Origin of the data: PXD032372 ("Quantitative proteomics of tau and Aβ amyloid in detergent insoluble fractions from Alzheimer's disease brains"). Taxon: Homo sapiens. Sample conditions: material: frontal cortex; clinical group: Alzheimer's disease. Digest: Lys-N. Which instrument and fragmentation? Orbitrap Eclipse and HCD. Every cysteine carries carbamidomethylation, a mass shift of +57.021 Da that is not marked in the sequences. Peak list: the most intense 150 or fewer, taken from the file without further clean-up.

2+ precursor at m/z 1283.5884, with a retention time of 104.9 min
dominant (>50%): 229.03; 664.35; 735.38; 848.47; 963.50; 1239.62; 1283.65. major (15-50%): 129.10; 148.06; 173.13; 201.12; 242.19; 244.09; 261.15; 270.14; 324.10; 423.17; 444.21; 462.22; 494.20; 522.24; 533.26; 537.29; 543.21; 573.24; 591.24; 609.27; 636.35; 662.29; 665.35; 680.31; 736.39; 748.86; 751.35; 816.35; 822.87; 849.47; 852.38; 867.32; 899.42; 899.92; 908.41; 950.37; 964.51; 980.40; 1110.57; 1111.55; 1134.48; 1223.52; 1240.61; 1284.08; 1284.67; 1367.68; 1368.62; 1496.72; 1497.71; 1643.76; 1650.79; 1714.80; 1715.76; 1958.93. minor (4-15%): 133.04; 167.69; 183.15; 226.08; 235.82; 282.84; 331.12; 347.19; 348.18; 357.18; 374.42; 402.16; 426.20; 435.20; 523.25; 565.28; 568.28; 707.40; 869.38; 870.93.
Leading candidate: KLCYVALDFEQEM(ox)ATAASSSSLE (99%)
Chemical formula: C109H172N26O41S2
Calculated mass: 2565.1615 Da
Mass error: +0.3 ppm
Matched intensity: 58%
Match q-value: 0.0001
Precursor neutral mass: 2565.162 Da
Fragment matches: 133.04: imm. C(cam), 148.06: y1, 173.13: SL-CO internal, 201.12: SL internal, 242.19: b2, 261.15: y2, 324.10: CY internal, 348.18: y3, 423.17: CYV internal, 435.20: y4, 494.20: CYVA internal, 522.24: y5, 537.29: a4, 565.28: b4, 609.27: y6, 636.35: a5, 662.29: y7-H2O, 664.35: b5, 665.35: b5 13C, 680.31: y7, 735.38: b6, 748.86: b12²⁺, 751.35: y8, 848.47: b7, 849.47: b7 13C, 852.38: y9, 899.42: b15-H2O²⁺, 899.92: b15-H2O²⁺ 13C, 908.41: b15²⁺, 963.50: b8, 964.51: b8 13C, 1110.57: b9, 1239.62: b10, 1367.68: b11, 1496.72: b12, 1497.71: b12 13C, 1643.76: b13, 1650.79: b14-CH4SO, 1714.80: b14